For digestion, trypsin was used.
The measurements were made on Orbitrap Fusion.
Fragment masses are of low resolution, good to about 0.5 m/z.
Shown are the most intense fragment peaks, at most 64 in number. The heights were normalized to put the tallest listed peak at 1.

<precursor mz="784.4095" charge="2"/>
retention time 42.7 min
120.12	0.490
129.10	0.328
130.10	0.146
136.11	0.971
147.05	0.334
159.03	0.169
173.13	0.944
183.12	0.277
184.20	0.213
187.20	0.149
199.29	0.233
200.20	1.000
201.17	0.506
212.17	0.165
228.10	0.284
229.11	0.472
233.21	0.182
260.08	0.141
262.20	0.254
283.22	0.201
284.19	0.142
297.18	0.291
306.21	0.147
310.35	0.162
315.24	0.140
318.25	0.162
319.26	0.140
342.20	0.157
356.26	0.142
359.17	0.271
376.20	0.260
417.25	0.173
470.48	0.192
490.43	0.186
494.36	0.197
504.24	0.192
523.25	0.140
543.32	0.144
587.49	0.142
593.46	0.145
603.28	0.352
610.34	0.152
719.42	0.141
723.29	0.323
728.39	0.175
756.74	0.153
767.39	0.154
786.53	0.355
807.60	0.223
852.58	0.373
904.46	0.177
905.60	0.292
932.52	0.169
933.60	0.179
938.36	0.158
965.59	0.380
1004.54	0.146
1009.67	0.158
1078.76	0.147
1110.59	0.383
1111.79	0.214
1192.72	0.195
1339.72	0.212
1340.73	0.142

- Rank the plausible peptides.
  NNFNLIEISNVYK
Chance of being right: 99%
Next best: none in contention

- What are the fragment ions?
  120.12 (F immonium), 129.10 (y1-18), 136.11 (Y immonium), 147.05 (y1), 212.17 (b2-17), 229.11 (b2), 359.17 (b3-17), 376.20 (b3), 523.25 (y4), 603.28 (b5), 610.34 (y5), 723.29 (y6), 852.58 (y7), 965.59 (y8), 1078.76 (y9), 1192.72 (y10), 1339.72 (y11), 1340.73 (y11 M+1)

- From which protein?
  Tryptophan biosynthesis protein TrpCF (trpC, P57366), residues 67 to 79.

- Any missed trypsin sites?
  No.